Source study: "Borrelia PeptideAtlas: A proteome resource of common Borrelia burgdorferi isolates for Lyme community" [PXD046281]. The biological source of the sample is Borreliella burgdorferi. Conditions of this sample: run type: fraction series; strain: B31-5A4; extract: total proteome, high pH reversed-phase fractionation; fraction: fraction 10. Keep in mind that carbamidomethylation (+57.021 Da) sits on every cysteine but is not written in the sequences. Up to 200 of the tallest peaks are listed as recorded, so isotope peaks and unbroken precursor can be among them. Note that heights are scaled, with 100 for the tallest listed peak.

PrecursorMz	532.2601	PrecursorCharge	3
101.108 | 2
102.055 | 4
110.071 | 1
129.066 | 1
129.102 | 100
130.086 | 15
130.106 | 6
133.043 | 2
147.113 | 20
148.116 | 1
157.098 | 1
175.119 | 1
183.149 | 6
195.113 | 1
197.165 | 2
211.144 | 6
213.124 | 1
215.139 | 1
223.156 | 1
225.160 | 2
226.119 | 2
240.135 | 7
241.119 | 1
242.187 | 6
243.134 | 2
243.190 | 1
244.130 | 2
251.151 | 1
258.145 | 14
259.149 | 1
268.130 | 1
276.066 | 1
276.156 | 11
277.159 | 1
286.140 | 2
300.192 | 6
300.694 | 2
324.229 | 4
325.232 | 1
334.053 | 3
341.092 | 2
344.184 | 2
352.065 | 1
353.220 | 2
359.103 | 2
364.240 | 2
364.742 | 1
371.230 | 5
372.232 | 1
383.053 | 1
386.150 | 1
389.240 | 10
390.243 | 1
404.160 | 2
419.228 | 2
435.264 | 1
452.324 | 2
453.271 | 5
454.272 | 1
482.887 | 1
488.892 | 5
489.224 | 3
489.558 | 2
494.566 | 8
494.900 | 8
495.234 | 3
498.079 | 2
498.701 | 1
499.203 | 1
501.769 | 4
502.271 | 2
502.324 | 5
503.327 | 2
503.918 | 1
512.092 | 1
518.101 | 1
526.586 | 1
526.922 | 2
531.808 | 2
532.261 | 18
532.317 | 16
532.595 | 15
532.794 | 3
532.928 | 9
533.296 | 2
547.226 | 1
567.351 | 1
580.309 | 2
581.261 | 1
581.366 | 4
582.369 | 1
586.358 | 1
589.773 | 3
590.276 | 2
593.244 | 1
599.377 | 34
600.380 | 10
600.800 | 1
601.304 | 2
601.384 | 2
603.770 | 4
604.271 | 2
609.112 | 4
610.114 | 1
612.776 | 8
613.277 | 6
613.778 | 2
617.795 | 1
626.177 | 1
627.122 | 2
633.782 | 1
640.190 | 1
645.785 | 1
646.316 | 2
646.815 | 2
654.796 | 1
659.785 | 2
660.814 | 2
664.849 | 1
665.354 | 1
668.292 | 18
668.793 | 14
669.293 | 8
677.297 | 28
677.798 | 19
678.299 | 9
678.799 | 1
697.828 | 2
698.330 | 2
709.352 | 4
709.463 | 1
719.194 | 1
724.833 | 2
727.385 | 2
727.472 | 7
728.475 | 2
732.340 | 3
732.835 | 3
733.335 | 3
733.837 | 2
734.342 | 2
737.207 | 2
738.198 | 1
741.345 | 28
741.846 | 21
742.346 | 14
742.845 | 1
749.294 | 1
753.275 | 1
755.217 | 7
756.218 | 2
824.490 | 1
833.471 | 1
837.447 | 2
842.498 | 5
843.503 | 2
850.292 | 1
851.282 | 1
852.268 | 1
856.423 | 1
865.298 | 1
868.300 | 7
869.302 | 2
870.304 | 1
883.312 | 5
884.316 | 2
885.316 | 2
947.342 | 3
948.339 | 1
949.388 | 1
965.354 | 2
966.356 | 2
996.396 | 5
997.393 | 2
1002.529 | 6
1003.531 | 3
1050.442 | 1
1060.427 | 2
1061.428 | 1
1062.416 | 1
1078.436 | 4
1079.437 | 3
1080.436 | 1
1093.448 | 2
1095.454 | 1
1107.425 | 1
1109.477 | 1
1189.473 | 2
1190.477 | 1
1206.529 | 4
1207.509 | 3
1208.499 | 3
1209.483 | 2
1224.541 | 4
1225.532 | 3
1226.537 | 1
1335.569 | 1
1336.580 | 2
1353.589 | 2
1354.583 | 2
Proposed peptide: no peptide assigned
Measured neutral mass: 1593.758 Da